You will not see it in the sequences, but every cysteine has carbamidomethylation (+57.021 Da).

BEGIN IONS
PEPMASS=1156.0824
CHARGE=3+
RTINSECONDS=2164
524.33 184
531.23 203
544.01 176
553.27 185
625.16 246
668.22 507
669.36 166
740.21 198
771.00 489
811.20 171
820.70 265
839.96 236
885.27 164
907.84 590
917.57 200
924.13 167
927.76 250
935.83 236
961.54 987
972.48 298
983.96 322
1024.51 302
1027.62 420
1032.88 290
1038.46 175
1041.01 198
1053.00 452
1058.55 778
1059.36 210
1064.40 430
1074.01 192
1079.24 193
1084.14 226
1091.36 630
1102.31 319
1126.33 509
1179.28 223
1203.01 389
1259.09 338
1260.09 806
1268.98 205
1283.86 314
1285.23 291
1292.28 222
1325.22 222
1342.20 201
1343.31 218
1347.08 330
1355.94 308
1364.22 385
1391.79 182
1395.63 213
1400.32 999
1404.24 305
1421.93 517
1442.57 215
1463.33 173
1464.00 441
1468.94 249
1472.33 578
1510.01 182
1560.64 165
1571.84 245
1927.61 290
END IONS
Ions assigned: y4 531.23, y5 668.22, y11 2+ 771.00, y13 2+ 885.27, y14 2+ 935.83, y17 2+ 1079.24, y20 2+ 1283.86, y21 2+ 1364.22, y22 2+ 1421.93, y23 2+ 1472.33, y24 3+ 1027.62, y25 3+ 1064.40, b4 524.33, b5 625.16, b6 740.21, b20 2+ 1285.23, b22 2+ 1400.32, b23 2+ 1468.94, b24 3+ 1032.88, b10-H2O 1292.28, y5 M+1 669.36
Suggested sequence: CDQ[-17.0265]HTDCYSCTANTNDCHWCNDHCVPR
Estimated probability: 35%
Observed mass: 3465.225 Da

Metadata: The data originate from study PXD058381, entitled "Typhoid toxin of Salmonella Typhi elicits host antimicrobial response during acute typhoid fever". Organism of origin: Homo sapiens. Conditions of this sample: material: blood plasma, immunodepleted of 14 abundant proteins. Cleaved with trypsin. The fragmentation method was CID, and the measurements were made on LTQ Orbitrap Elite. Low-resolution MS/MS; allow 0.5 m/z on fragment masses.